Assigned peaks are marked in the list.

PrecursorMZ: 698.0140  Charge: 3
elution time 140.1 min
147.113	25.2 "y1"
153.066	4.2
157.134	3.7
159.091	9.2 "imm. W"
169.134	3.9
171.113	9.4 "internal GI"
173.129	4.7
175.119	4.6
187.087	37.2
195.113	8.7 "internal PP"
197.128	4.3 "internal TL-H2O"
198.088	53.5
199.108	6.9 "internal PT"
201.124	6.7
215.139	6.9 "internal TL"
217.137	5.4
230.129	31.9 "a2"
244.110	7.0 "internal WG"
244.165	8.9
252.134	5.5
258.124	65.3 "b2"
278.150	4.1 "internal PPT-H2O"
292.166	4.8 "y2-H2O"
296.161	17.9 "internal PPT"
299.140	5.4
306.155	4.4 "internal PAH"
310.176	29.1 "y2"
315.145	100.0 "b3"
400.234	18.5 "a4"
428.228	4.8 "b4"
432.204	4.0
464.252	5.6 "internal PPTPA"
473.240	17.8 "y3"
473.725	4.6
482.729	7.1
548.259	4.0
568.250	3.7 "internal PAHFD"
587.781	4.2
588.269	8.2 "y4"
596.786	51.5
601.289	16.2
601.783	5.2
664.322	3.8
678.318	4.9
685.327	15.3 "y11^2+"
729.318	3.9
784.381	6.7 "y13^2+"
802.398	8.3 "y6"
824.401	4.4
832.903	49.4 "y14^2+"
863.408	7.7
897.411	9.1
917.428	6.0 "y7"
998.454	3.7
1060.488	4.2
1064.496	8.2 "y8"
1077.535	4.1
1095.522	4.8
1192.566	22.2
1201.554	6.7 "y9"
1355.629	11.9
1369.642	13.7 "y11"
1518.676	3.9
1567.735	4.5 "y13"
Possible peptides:
1. AWGIPPTPAHFDTLDYYK | high, 99%
Modifications: none
Formula: C101H138N22O27
Theoretical neutral mass: 2091.0102 Da
Matched intensity: 61%
Source protein: Mitochondrial Ribosomal Protein, Small (mrps-30, O61818)
Residues: 139-156
Order taken from the database: A1-W2, P6-T7, P8-A9, T13-L14

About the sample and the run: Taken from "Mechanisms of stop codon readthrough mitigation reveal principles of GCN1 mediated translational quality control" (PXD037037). Species listed for the study: Caenorhabditis elegans and Homo sapiens. Cleaved with trypsin. The measurements used Q Exactive HF as the mass spectrometer and HCD for fragmentation.